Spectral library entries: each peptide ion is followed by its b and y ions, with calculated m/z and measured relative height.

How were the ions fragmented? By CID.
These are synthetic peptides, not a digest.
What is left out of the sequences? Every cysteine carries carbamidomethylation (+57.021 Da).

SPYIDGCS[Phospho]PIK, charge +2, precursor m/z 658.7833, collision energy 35
1170.454; 40 [b10]
1132.474; 190 [y9]
969.411; 360 [y8]
856.327; 999 [y7]
793.319; 10 [b7]
741.300; 390 [y6]
684.279; 40 [y5]
633.288; 40 [b6]
615.267; 360 [y10++]
576.266; 260 [b5]
566.741; 400 [y9++]
524.248; 50 [y4]
485.209; 30 [y8++]
461.239; 210 [b4]
428.667; 10 [y7++]
371.154; 10 [y6++]
357.250; 150 [y3]
348.155; 340 [b3]
342.643; 10 [y5++]
260.197; 20 [y2]

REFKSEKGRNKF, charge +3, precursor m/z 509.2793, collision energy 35
878.484; 118 [y7]
777.389; 470 [b6]
749.442; 352 [y6]
685.365; 118 [y11++]
680.876; 352 [b11++]
648.346; 59 [b5]
621.347; 999 [y5]
616.828; 294 [b10++]
561.314; 764 [b4]
559.807; 59 [b9++]
483.262; 587 [y8++]
453.246; 823 [b7++]
439.746; 118 [y7++]
433.219; 176 [b3]
389.198; 118 [b6++]
375.224; 529 [y6++]
324.677; 118 [b5++]
286.151; 118 [b2]
281.161; 59 [b4++]

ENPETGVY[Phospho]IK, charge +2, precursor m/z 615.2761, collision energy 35
1083.439; 50 [b9]
986.459; 380 [y8]
970.355; 30 [b8]
889.407; 30 [y7]
760.364; 240 [y6]
727.326; 40 [b7]
659.316; 340 [y5]
602.295; 40 [y4]
571.236; 60 [b5]
550.755; 10 [y9++]
503.227; 370 [y3]
493.733; 999 [y8++]
470.188; 20 [b4]
260.197; 30 [y2]
244.093; 70 [b2]

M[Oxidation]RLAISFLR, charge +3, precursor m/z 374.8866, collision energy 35
688.381; 30 [b6]
635.388; 50 [y5]
601.349; 320 [b5]
522.303; 999 [y4]
488.265; 559 [b4]
474.770; 20 [b8++]
435.271; 519 [y3]
418.228; 60 [b7++]
417.228; 40 [b3]
353.716; 100 [y6++]
344.694; 330 [b6++]
318.197; 140 [y5++]
301.178; 330 [b5++]
288.203; 250 [y2]
261.655; 559 [y4++]
244.636; 80 [b4++]
218.139; 70 [y3++]
209.118; 10 [b3++]
175.119; 70 [y1]

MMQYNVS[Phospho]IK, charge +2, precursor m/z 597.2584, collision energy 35
1062.469; 150 [y8]
1047.404; 100 [b8]
934.320; 20 [b7]
931.428; 370 [y7]
803.370; 999 [y6]
767.321; 330 [b6]
668.253; 200 [b5]
640.307; 230 [y5]
554.210; 599 [b4]
531.738; 380 [y8++]
526.264; 320 [y4]
466.218; 709 [y7++]
427.195; 689 [y3]
391.147; 529 [b3]
263.635; 50 [y4++]
263.088; 420 [b2]
260.197; 160 [y2]

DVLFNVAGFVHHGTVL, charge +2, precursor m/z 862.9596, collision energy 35
1494.749; 30 [b14]
1397.732; 60 [y13]
1336.680; 40 [b12]
1250.664; 180 [y12]
1199.621; 70 [b11]
1136.621; 130 [y11]
1062.562; 70 [b10]
1037.553; 589 [y10]
966.516; 420 [y9]
963.493; 100 [b9]
909.494; 110 [y8]
816.425; 100 [b8]
805.446; 300 [y15++]
797.412; 999 [b15++]
762.426; 230 [y7]
759.404; 120 [b7]
755.912; 360 [y14++]
747.878; 420 [b14++]
699.370; 230 [y13++]
697.354; 90 [b13++]
688.366; 200 [b6]
668.844; 60 [b12++]
663.357; 210 [y6]
625.836; 80 [y12++]
600.314; 40 [b11++]
589.298; 70 [b5]
526.298; 140 [y5]
519.280; 20 [y10++]
483.761; 20 [y9++]
475.255; 30 [b4]
455.251; 30 [y8++]
389.239; 10 [y4]
328.187; 70 [b3]

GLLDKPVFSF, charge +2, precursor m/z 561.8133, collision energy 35
957.540; 709 [b9]
952.514; 649 [y8]
870.508; 969 [b8]
839.430; 789 [y7]
724.403; 410 [y6]
723.440; 470 [b7]
624.372; 10 [b6]
596.308; 310 [y5]
533.303; 170 [y9++]
527.319; 180 [b5]
499.255; 50 [y4]
479.274; 360 [b9++]
476.761; 999 [y8++]
435.758; 40 [b8++]
400.187; 260 [y3]
399.224; 160 [b4]
284.197; 170 [b3]
253.118; 440 [y2]
171.113; 80 [b2]
166.086; 130 [y1]

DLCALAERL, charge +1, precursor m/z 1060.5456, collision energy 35
945.519; 999 [y8]
929.451; 180 [b8]
832.435; 140 [y7]
773.350; 20 [b7]
672.404; 30 [y6]
644.307; 30 [b6]
601.367; 20 [y5]
573.270; 40 [b5]
488.283; 10 [y4]
460.186; 40 [b4]
389.149; 20 [b3]

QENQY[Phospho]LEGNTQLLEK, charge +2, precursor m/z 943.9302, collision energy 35
1740.748; 20 [b14]
1629.752; 70 [y13]
1611.705; 40 [b13]
1515.709; 50 [y12]
1498.621; 70 [b12]
1387.651; 190 [y11]
1385.537; 30 [b11]
1257.478; 50 [b10]
1156.431; 60 [b9]
1144.621; 440 [y10]
1042.388; 30 [b8]
1031.537; 500 [y9]
985.366; 100 [b7]
902.494; 999 [y8]
879.901; 170 [y14++]
856.324; 160 [b6]
845.473; 220 [y7]
815.380; 200 [y13++]
758.358; 150 [y12++]
743.240; 190 [b5]
731.430; 310 [y6]
630.382; 120 [y5]
572.814; 20 [y10++]
516.272; 20 [y9++]
502.324; 160 [y4]
500.210; 40 [b4]
451.751; 30 [y8++]
423.240; 20 [y7++]
389.239; 120 [y3]
372.151; 60 [b3]
276.155; 40 [y2]

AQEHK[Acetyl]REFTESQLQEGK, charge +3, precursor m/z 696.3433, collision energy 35
1513.703; 10 [b12]
1385.644; 30 [b11]
1298.612; 50 [b10]
1295.611; 10 [y11]
1169.570; 40 [b9]
1166.569; 70 [y10]
1068.522; 70 [b8]
1019.500; 270 [y9]
1008.493; 30 [y16++]
970.958; 160 [b16++]
944.463; 999 [y15++]
942.448; 639 [b15++]
921.454; 100 [b7]
918.453; 220 [y8]
879.942; 579 [y14++]
877.926; 350 [b14++]
813.897; 370 [b13++]
811.413; 370 [y13++]
792.411; 80 [b6]
789.410; 340 [y7]
757.355; 360 [b12++]
726.360; 230 [y12++]
702.378; 90 [y6]
649.810; 400 [b10++]
648.309; 50 [y11++]
636.310; 140 [b5]
585.289; 250 [b9++]
583.788; 120 [y10++]
574.320; 250 [y5]
534.765; 360 [b8++]
510.254; 50 [y9++]
466.204; 60 [b4]
461.235; 270 [y4]
459.730; 20 [y8++]
396.709; 60 [b6++]
395.209; 30 [y7++]
333.177; 60 [y3]
329.146; 30 [b3]
287.663; 10 [y5++]
233.606; 20 [b4++]
231.121; 20 [y4++]
204.134; 60 [y2]
200.103; 20 [b2]

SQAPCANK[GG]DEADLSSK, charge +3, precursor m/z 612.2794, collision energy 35
864.395; 60 [y8]
810.370; 999 [y14++]
801.347; 60 [b14++]
774.852; 879 [y13++]
749.368; 60 [y7]
729.298; 10 [b7]
726.325; 30 [y12++]
701.289; 20 [b12++]
646.310; 40 [y11++]
620.325; 50 [y6]
553.770; 40 [y9++]
549.288; 30 [y5]
544.218; 30 [b5]
486.222; 20 [b8++]
434.261; 50 [y4]
321.177; 20 [y3]
287.135; 160 [b3]
216.098; 170 [b2]

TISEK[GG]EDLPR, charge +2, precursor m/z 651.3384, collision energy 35
1087.538; 340 [y8]
1030.505; 230 [b8]
1000.506; 50 [y7]
917.421; 130 [b7]
871.463; 110 [y6]
802.394; 40 [b6]
673.352; 40 [b5]
629.325; 170 [y5]
600.815; 60 [y9++]
544.273; 999 [y8++]
500.283; 90 [y4]
459.214; 50 [b7++]
436.235; 100 [y6++]
431.214; 10 [b4]
385.256; 180 [y3]
302.171; 20 [b3]
272.172; 270 [y2]
215.139; 40 [b2]

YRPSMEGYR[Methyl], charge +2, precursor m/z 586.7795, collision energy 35
984.424; 170 [b8]
853.387; 999 [y7]
821.361; 60 [b7]
764.340; 230 [b6]
756.334; 40 [y6]
669.302; 60 [y5]
635.297; 20 [b5]
538.262; 50 [y4]
505.248; 40 [y8++]
504.257; 10 [b4]
492.716; 10 [b8++]
427.197; 110 [y7++]
409.219; 220 [y3]
320.172; 230 [b2]
252.632; 310 [b4++]
189.135; 60 [y1]

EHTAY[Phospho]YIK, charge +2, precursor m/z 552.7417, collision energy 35
958.371; 110 [b7]
845.287; 30 [b6]
838.375; 999 [y6]
737.327; 320 [y5]
682.223; 10 [b5]
666.290; 150 [y4]
488.220; 150 [y7++]
439.194; 10 [b4]
423.260; 100 [y3]
419.691; 10 [y6++]
368.156; 40 [b3]
267.109; 290 [b2]
260.197; 20 [y2]